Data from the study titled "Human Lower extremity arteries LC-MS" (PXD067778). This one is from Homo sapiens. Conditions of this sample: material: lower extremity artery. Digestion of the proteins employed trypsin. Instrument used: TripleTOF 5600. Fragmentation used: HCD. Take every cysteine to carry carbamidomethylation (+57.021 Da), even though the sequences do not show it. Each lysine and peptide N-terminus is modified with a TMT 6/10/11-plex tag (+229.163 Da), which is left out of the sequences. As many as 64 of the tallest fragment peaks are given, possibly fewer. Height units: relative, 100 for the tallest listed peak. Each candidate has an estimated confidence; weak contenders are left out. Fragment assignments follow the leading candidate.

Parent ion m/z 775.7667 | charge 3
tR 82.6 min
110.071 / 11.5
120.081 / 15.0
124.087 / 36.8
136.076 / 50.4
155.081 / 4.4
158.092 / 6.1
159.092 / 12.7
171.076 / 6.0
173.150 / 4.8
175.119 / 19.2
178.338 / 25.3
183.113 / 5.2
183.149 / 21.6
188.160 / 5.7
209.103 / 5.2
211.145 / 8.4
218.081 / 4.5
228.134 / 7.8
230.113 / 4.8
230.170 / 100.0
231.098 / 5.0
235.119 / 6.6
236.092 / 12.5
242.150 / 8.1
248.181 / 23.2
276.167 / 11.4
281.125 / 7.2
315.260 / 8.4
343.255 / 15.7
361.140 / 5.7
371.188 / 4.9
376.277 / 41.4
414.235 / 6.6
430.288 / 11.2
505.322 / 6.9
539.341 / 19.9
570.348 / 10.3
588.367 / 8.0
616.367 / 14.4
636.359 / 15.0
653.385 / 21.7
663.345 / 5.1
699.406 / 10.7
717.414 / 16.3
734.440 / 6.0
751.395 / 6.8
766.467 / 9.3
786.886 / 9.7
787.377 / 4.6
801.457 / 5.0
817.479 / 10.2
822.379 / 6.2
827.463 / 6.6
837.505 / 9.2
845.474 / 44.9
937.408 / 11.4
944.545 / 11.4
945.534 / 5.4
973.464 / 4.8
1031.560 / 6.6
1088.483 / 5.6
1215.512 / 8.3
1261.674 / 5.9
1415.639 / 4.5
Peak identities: 136.076 -> imm. Y, 159.092 -> imm. W, 228.134 -> QV internal, 230.113 -> TQ internal, 230.170 -> cleaved tag, 231.098 -> TE internal, 315.260 -> a1+, 343.255 -> b1+, 376.277 -> y1+, 430.288 -> b2+, 539.341 -> y2+, 588.367 -> a3+, 616.367 -> b3+, 636.359 -> y3-NH3+, 653.385 -> y3+, 699.406 -> b4-H2O+, 717.414 -> b4+, 766.467 -> y4+, 817.479 -> a5+, 827.463 -> b5-H2O+, 837.505 -> y5+, 845.474 -> b5+, 944.545 -> b6+, 1261.674 -> b9+
Best candidate: LSWTQVSTEVQALNYK, 99%
Elemental formula: C100[13C]8H171N23[15N]2O31
Precursor error: +0.0 ppm
Source protein: Titin (TTN, Q8WZ42)
Precursor neutral mass: 2324.278 Da
Residues the ladder does not order: S7-E9, V10-Q11